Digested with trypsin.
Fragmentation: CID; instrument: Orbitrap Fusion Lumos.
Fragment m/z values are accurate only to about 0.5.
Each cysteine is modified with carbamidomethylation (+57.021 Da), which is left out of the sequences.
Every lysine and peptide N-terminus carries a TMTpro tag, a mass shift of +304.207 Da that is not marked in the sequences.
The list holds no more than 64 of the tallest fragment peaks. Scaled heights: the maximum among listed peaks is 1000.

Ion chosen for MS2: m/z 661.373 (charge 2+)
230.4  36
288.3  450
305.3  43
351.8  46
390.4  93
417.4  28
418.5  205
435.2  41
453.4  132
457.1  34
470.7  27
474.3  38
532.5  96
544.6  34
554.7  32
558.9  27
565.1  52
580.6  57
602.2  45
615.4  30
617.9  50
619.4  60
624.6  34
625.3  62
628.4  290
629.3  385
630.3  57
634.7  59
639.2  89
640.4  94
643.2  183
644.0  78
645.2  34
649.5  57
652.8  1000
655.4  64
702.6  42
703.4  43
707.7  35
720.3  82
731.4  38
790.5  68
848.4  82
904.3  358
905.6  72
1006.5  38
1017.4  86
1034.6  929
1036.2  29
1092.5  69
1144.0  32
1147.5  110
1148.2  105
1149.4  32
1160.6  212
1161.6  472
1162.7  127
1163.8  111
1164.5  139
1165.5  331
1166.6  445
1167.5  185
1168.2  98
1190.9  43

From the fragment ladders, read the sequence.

The precursor m/z of 661.373 at charge 2+ translates to a neutral mass of 1320.731 Da.

Starting from water plus a proton (19.018), the y series reads from the C-terminus:
y2 288.3: +269.3 = possibly L/I + R (order not shown)
y3 417.4: +129.1 = E
y4 474.3: +56.9 = G
y ion 790.5: +316.2 = possibly C(+57.02) + R (order not shown)
y ion 904.3: +113.8 = N
Difference between MH+ and the last y ion: 417.4 = L/I with the terminal +304.21

With a proton (1.007) as the starting point, the b ladder from the N-terminus reads:
b1 418.5: +417.5 = L/I with the terminal +304.21
b2 532.5: +114.0 = N
b3 619.4: +86.9 = S
b4 720.3: +100.9 = T
b5 848.4: +128.1 = Q
b6 905.6: +57.2 = G
b7 1034.6: +129.0 = E
b8 1147.5: +112.9 = L/I
Difference between MH+ less water and the last b ion: 156.2 = R

The matching peptide is LNSTQGEIR; 1320.732 Da is its calculated mass. The masses do not tell L from I, so that choice is not read from the ladders.

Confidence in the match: firm
Fragment annotation:
- y2, 288.3
- a1, 390.4
- y3, 417.4
- b1, 418.5
- y4, 474.3
- b2, 532.5
- b3, 619.4
- precursor-18^2+, 652.8
- b4-18, 702.6
- b4, 720.3
- y7, 790.5
- b5, 848.4
- y8, 904.3
- b6, 905.6
- b7, 1034.6
- b8, 1147.5